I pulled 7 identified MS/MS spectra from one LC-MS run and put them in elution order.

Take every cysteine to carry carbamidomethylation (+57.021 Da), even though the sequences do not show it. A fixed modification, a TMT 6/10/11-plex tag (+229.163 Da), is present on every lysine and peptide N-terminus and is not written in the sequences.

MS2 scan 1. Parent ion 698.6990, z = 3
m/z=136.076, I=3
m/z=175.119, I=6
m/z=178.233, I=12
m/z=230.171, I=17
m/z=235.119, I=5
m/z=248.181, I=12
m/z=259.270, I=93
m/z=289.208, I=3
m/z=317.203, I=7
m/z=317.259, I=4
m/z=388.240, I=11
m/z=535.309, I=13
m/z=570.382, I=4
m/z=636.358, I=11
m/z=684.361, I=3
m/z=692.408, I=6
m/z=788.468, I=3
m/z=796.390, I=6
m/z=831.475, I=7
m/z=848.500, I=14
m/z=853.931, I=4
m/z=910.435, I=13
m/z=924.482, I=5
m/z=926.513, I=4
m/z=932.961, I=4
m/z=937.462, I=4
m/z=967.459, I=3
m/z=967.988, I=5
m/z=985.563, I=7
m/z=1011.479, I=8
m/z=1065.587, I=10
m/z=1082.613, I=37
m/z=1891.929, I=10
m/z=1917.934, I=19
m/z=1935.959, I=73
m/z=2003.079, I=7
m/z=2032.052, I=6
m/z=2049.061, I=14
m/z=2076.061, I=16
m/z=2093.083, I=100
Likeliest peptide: SAFTCNTPHGVCKR at M+1
Certainty: 99%
Species: Bacillus subtilis; Residues whose order the peaks leave open: G10-V11, C12-K13
Fragment ions:
m/z=136.076, I=3 unassigned
m/z=175.119, I=6 y1
m/z=178.233, I=12 unassigned
m/z=230.171, I=17 tag ion
m/z=235.119, I=5 unassigned
m/z=248.181, I=12 unassigned
m/z=259.270, I=93 unassigned
m/z=289.208, I=3 a1
m/z=317.203, I=7 b1
m/z=317.259, I=4 unassigned
m/z=388.240, I=11 b2
m/z=535.309, I=13 b3
m/z=570.382, I=4 unassigned
m/z=636.358, I=11 b4
m/z=684.361, I=3 unassigned
m/z=692.408, I=6 y3
m/z=788.468, I=3 unassigned
m/z=796.390, I=6 b5
m/z=831.475, I=7 y5-17
m/z=848.500, I=14 y5
m/z=853.931, I=4 unassigned
m/z=910.435, I=13 b6
m/z=924.482, I=5 unassigned
m/z=926.513, I=4 unassigned
m/z=932.961, I=4 unassigned
m/z=937.462, I=4 unassigned
m/z=967.459, I=3 unassigned
m/z=967.988, I=5 unassigned
m/z=985.563, I=7 y6
m/z=1011.479, I=8 b7
m/z=1065.587, I=10 y7-17
m/z=1082.613, I=37 y7
m/z=1891.929, I=10 unassigned
m/z=1917.934, I=19 unassigned
m/z=1935.959, I=73 unassigned
m/z=2003.079, I=7 unassigned
m/z=2032.052, I=6 unassigned
m/z=2049.061, I=14 unassigned
m/z=2076.061, I=16 unassigned
m/z=2093.083, I=100 prec

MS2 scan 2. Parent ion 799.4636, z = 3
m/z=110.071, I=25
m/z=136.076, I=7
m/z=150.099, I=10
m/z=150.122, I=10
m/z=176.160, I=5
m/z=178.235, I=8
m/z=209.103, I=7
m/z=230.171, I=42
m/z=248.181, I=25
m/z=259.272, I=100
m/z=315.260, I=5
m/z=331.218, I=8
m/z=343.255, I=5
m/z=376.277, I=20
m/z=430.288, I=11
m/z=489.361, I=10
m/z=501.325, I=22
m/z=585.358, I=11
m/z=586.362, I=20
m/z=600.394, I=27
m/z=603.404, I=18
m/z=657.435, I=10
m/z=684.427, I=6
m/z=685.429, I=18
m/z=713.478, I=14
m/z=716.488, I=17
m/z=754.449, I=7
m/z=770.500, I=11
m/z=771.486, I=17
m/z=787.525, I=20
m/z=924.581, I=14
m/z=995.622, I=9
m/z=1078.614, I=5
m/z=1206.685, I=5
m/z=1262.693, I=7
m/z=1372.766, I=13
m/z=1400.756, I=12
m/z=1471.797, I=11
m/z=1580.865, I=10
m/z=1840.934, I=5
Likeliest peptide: TVAVIGYGSQGHAHALNLK at M+2
Certainty: 99%
Species: Bacillus subtilis; Residues whose order the peaks leave open: Y7-G11
Fragment ions:
m/z=110.071, I=25 Imm-H
m/z=136.076, I=7 Imm-Y
m/z=150.099, I=10 unassigned
m/z=150.122, I=10 unassigned
m/z=176.160, I=5 unassigned
m/z=178.235, I=8 unassigned
m/z=209.103, I=7 unassigned
m/z=230.171, I=42 tag ion
m/z=248.181, I=25 unassigned
m/z=259.272, I=100 unassigned
m/z=315.260, I=5 unassigned
m/z=331.218, I=8 b1
m/z=343.255, I=5 unassigned
m/z=376.277, I=20 y1
m/z=430.288, I=11 b2
m/z=489.361, I=10 y2
m/z=501.325, I=22 b3
m/z=585.358, I=11 unassigned
m/z=586.362, I=20 unassigned
m/z=600.394, I=27 b4
m/z=603.404, I=18 y3
m/z=657.435, I=10 unassigned
m/z=684.427, I=6 unassigned
m/z=685.429, I=18 unassigned
m/z=713.478, I=14 b5
m/z=716.488, I=17 y4
m/z=754.449, I=7 unassigned
m/z=770.500, I=11 b6
m/z=771.486, I=17 unassigned
m/z=787.525, I=20 y5
m/z=924.581, I=14 y6
m/z=995.622, I=9 y7
m/z=1078.614, I=5 unassigned
m/z=1206.685, I=5 unassigned
m/z=1262.693, I=7 b11
m/z=1372.766, I=13 unassigned
m/z=1400.756, I=12 unassigned
m/z=1471.797, I=11 unassigned
m/z=1580.865, I=10 unassigned
m/z=1840.934, I=5 unassigned

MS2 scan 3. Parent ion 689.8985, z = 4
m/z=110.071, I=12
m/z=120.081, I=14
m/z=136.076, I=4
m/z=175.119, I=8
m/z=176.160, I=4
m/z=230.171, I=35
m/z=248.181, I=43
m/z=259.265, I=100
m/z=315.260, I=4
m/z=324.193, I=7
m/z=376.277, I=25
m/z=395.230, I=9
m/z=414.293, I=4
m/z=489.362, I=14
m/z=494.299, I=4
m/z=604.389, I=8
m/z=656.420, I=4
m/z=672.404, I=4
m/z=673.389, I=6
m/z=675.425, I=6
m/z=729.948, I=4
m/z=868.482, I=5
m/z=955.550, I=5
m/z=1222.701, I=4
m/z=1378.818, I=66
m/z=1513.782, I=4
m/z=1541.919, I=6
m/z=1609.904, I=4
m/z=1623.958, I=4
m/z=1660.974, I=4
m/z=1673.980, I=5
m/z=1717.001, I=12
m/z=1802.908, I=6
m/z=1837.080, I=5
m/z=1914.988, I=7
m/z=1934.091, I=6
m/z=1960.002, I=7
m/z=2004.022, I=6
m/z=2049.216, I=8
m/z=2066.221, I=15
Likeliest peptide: IALEHGVRPVVGTTGFSEADLK at M+2
Certainty: 90%
Species: Bacillus subtilis; Residues whose order the peaks leave open: I1-A2, L3-E4, H5-G15, F16-E18
Fragment ions:
m/z=110.071, I=12 Imm-H
m/z=120.081, I=14 Imm-F
m/z=136.076, I=4 unassigned
m/z=175.119, I=8 unassigned
m/z=176.160, I=4 unassigned
m/z=230.171, I=35 tag ion
m/z=248.181, I=43 unassigned
m/z=259.265, I=100 unassigned
m/z=315.260, I=4 a1
m/z=324.193, I=7 unassigned
m/z=376.277, I=25 y1
m/z=395.230, I=9 unassigned
m/z=414.293, I=4 b2
m/z=489.362, I=14 y2
m/z=494.299, I=4 unassigned
m/z=604.389, I=8 y3
m/z=656.420, I=4 b4
m/z=672.404, I=4 unassigned
m/z=673.389, I=6 unassigned
m/z=675.425, I=6 y4
m/z=729.948, I=4 unassigned
m/z=868.482, I=5 unassigned
m/z=955.550, I=5 unassigned
m/z=1222.701, I=4 unassigned
m/z=1378.818, I=66 unassigned
m/z=1513.782, I=4 unassigned
m/z=1541.919, I=6 unassigned
m/z=1609.904, I=4 unassigned
m/z=1623.958, I=4 unassigned
m/z=1660.974, I=4 unassigned
m/z=1673.980, I=5 unassigned
m/z=1717.001, I=12 b15
m/z=1802.908, I=6 unassigned
m/z=1837.080, I=5 unassigned
m/z=1914.988, I=7 unassigned
m/z=1934.091, I=6 b17-17
m/z=1960.002, I=7 unassigned
m/z=2004.022, I=6 unassigned
m/z=2049.216, I=8 unassigned
m/z=2066.221, I=15 unassigned

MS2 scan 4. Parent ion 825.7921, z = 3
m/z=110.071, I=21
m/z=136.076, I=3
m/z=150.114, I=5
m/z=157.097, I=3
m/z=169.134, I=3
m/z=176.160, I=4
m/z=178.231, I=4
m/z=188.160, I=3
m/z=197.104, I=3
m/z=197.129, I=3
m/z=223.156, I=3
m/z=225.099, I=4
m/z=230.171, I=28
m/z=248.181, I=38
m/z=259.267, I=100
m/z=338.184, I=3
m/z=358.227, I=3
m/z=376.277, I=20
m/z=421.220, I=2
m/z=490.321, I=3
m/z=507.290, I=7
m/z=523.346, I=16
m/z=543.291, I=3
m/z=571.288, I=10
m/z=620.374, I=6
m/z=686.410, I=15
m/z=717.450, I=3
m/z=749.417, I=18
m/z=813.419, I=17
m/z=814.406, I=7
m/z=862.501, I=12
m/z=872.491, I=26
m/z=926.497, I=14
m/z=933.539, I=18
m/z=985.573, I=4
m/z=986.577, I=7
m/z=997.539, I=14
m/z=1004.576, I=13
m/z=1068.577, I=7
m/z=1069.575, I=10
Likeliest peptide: M(ox)GHIELAAPVSHIWYFK at M+2
Certainty: 95%
Species: Bacillus subtilis; Residues whose order the peaks leave open: M1-H3, I4-E5, P9-H12
Fragment ions:
m/z=110.071, I=21 Imm-H
m/z=136.076, I=3 Imm-Y
m/z=150.114, I=5 unassigned
m/z=157.097, I=3 unassigned
m/z=169.134, I=3 unassigned
m/z=176.160, I=4 unassigned
m/z=178.231, I=4 unassigned
m/z=188.160, I=3 unassigned
m/z=197.104, I=3 unassigned
m/z=197.129, I=3 unassigned
m/z=223.156, I=3 unassigned
m/z=225.099, I=4 unassigned
m/z=230.171, I=28 tag ion
m/z=248.181, I=38 unassigned
m/z=259.267, I=100 unassigned
m/z=338.184, I=3 int SHI
m/z=358.227, I=3 unassigned
m/z=376.277, I=20 y1
m/z=421.220, I=2 int PVSH
m/z=490.321, I=3 unassigned
m/z=507.290, I=7 b3-64
m/z=523.346, I=16 y2
m/z=543.291, I=3 a3
m/z=571.288, I=10 b3
m/z=620.374, I=6 b4-64
m/z=686.410, I=15 y3
m/z=717.450, I=3 unassigned
m/z=749.417, I=18 b5-64
m/z=813.419, I=17 b5
m/z=814.406, I=7 unassigned
m/z=862.501, I=12 b6-64
m/z=872.491, I=26 y4
m/z=926.497, I=14 b6
m/z=933.539, I=18 b7-64
m/z=985.573, I=4 y5
m/z=986.577, I=7 y5 13C
m/z=997.539, I=14 b7
m/z=1004.576, I=13 b8-64
m/z=1068.577, I=7 b8
m/z=1069.575, I=10 b8 13C

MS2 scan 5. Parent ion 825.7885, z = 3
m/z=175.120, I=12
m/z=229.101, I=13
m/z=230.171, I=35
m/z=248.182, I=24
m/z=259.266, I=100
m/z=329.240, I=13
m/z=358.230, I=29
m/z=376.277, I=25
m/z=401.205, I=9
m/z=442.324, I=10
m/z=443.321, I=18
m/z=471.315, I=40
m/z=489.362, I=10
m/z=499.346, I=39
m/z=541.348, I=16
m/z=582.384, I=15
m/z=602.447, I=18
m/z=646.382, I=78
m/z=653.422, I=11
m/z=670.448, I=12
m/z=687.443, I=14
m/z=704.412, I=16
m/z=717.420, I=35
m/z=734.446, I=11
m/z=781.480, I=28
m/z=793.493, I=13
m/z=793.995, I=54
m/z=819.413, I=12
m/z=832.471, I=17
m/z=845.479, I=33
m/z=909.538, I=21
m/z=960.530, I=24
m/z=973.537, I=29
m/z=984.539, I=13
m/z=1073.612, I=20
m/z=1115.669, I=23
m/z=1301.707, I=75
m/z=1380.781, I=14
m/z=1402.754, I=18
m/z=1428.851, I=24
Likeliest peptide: VLGM(ox)AQQVTPMIQQYGPLVR at M+1
Certainty: 99%
Species: Bacillus subtilis; Residues whose order the peaks leave open: P10-M11, G16-V19
Fragment ions:
m/z=175.120, I=12 y1
m/z=229.101, I=13 int PM
m/z=230.171, I=35 tag ion
m/z=248.182, I=24 unassigned
m/z=259.266, I=100 unassigned
m/z=329.240, I=13 b1
m/z=358.230, I=29 unassigned
m/z=376.277, I=25 unassigned
m/z=401.205, I=9 unassigned
m/z=442.324, I=10 b2
m/z=443.321, I=18 unassigned
m/z=471.315, I=40 unassigned
m/z=489.362, I=10 unassigned
m/z=499.346, I=39 b3
m/z=541.348, I=16 y5
m/z=582.384, I=15 b4-64
m/z=602.447, I=18 unassigned
m/z=646.382, I=78 b4
m/z=653.422, I=11 b5-64
m/z=670.448, I=12 unassigned
m/z=687.443, I=14 unassigned
m/z=704.412, I=16 y6
m/z=717.420, I=35 b5
m/z=734.446, I=11 unassigned
m/z=781.480, I=28 b6-64
m/z=793.493, I=13 unassigned
m/z=793.995, I=54 unassigned
m/z=819.413, I=12 unassigned
m/z=832.471, I=17 y7
m/z=845.479, I=33 b6
m/z=909.538, I=21 b7-64
m/z=960.530, I=24 y8
m/z=973.537, I=29 b7
m/z=984.539, I=13 unassigned
m/z=1073.612, I=20 y9
m/z=1115.669, I=23 unassigned
m/z=1301.707, I=75 y11
m/z=1380.781, I=14 unassigned
m/z=1402.754, I=18 y12
m/z=1428.851, I=24 unassigned

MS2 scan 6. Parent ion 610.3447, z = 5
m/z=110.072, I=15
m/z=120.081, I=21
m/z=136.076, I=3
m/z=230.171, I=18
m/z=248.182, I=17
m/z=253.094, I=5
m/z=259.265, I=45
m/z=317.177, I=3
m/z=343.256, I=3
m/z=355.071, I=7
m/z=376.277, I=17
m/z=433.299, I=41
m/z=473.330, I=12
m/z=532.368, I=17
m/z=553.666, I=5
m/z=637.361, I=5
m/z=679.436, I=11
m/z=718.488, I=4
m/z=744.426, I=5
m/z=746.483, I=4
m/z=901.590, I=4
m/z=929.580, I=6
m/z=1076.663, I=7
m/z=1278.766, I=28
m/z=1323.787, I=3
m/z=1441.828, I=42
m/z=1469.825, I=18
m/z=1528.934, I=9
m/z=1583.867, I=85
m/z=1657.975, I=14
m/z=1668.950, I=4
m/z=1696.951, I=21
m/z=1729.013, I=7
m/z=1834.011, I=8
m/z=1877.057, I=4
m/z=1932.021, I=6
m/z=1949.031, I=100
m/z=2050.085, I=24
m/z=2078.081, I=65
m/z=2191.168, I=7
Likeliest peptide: DKGGIFM(ox)FYNIHDELLFVGK at M+1
Certainty: 85%
Species: Bacillus subtilis; Residues whose order the peaks leave open: D1-I5, M7-L16
Fragment ions:
m/z=110.072, I=15 Imm-H
m/z=120.081, I=21 Imm-F
m/z=136.076, I=3 Imm-Y
m/z=230.171, I=18 tag ion
m/z=248.182, I=17 unassigned
m/z=253.094, I=5 unassigned
m/z=259.265, I=45 unassigned
m/z=317.177, I=3 unassigned
m/z=343.256, I=3 unassigned
m/z=355.071, I=7 unassigned
m/z=376.277, I=17 y1
m/z=433.299, I=41 y2
m/z=473.330, I=12 unassigned
m/z=532.368, I=17 y3
m/z=553.666, I=5 unassigned
m/z=637.361, I=5 unassigned
m/z=679.436, I=11 y4
m/z=718.488, I=4 unassigned
m/z=744.426, I=5 unassigned
m/z=746.483, I=4 unassigned
m/z=901.590, I=4 a5
m/z=929.580, I=6 b5
m/z=1076.663, I=7 b6
m/z=1278.766, I=28 unassigned
m/z=1323.787, I=3 unassigned
m/z=1441.828, I=42 unassigned
m/z=1469.825, I=18 b9-64
m/z=1528.934, I=9 unassigned
m/z=1583.867, I=85 b10-64
m/z=1657.975, I=14 unassigned
m/z=1668.950, I=4 unassigned
m/z=1696.951, I=21 b11-64
m/z=1729.013, I=7 unassigned
m/z=1834.011, I=8 b12-64
m/z=1877.057, I=4 unassigned
m/z=1932.021, I=6 unassigned
m/z=1949.031, I=100 b13-64
m/z=2050.085, I=24 unassigned
m/z=2078.081, I=65 b14-64
m/z=2191.168, I=7 b15-64

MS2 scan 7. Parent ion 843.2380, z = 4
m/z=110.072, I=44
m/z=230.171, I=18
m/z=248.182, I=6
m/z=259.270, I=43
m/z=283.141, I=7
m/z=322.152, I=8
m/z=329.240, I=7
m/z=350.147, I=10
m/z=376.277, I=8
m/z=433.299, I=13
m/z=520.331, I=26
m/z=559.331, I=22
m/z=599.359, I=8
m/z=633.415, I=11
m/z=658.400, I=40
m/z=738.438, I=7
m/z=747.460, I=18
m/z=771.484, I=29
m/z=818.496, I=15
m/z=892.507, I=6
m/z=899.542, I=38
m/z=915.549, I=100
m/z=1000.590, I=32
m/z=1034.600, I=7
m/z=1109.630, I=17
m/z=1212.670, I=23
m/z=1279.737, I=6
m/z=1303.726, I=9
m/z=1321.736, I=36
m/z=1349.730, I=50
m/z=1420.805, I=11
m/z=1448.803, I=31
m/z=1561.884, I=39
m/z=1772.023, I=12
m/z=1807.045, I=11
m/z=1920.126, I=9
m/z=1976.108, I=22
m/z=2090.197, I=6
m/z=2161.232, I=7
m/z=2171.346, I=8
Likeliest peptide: VTEVLQTPDHVLPLFGLAVGHPANLSGK at M+2
Certainty: 99%
Species: Bacillus subtilis; Residues whose order the peaks leave open: T2-E3, P8-D9, P13-L14, F15-G16, A18-V19, G20-H21
Fragment ions:
m/z=110.072, I=44 Imm-H
m/z=230.171, I=18 tag ion
m/z=248.182, I=6 unassigned
m/z=259.270, I=43 unassigned
m/z=283.141, I=7 int PAN
m/z=322.152, I=8 unassigned
m/z=329.240, I=7 b1
m/z=350.147, I=10 int PDH
m/z=376.277, I=8 y1
m/z=433.299, I=13 y2
m/z=520.331, I=26 y3
m/z=559.331, I=22 b3
m/z=599.359, I=8 int PLFGLA
m/z=633.415, I=11 y4
m/z=658.400, I=40 b4
m/z=738.438, I=7 unassigned
m/z=747.460, I=18 y5
m/z=771.484, I=29 b5
m/z=818.496, I=15 y6
m/z=892.507, I=6 unassigned
m/z=899.542, I=38 b6
m/z=915.549, I=100 y7
m/z=1000.590, I=32 b7
m/z=1034.600, I=7 y8-18
m/z=1109.630, I=17 y9
m/z=1212.670, I=23 b9
m/z=1279.737, I=6 y11
m/z=1303.726, I=9 unassigned
m/z=1321.736, I=36 a10
m/z=1349.730, I=50 b10
m/z=1420.805, I=11 a11
m/z=1448.803, I=31 b11
m/z=1561.884, I=39 b12
m/z=1772.023, I=12 b14
m/z=1807.045, I=11 y16
m/z=1920.126, I=9 y17
m/z=1976.108, I=22 b16
m/z=2090.197, I=6 unassigned
m/z=2161.232, I=7 unassigned
m/z=2171.346, I=8 unassigned

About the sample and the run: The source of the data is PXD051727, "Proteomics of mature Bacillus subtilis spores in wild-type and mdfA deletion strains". This sample is of Bacillus subtilis PY79 origin. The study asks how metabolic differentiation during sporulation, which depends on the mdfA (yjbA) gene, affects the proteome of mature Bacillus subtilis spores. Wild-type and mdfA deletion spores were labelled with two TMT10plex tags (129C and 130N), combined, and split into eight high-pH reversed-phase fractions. Sample conditions: strain: PY79; material: mature spores; extract: high pH reversed-phase peptide fraction; fraction: 7. The proteins had been digested by trypsin. MS used: Orbitrap Fusion.